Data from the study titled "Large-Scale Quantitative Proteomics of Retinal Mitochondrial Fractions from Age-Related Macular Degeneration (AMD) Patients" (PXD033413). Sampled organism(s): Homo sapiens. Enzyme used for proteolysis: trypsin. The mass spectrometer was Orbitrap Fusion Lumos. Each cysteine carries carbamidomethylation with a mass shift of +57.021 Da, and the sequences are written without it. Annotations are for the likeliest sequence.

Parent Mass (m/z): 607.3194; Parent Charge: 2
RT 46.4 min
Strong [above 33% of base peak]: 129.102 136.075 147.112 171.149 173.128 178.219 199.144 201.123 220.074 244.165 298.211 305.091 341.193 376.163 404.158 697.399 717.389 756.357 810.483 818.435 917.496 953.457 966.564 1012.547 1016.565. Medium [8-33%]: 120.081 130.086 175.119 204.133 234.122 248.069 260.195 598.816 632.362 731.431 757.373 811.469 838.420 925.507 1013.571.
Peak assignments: 147.112 y1 +K; 204.133 y2 +G; 341.193 y3 +H; 697.399 y7; 810.483 y8 +L; 966.564 y10 +GV; 248.069 b2 +CS; 305.091 b3 +G; 404.158 b4 +V; 129.102 y1-H2O; 130.086 y1-NH3; 756.357 b8-H2O; 220.074 a2; 376.163 a4; 598.816 prec-NH3++
Peptide: CSGVLGTVVHGK
Assignment confidence: 0.99
Modifications: only the fixed ones
Molecular formula: C51H88N16O16S
Calculated monoisotopic mass: 1212.6285 Da
Mass error: -3.5 ppm
Matched intensity: 40%
Specificity: one end was not made by the enzyme
Order not fixed by the main ion series: C1-S2, G6-V9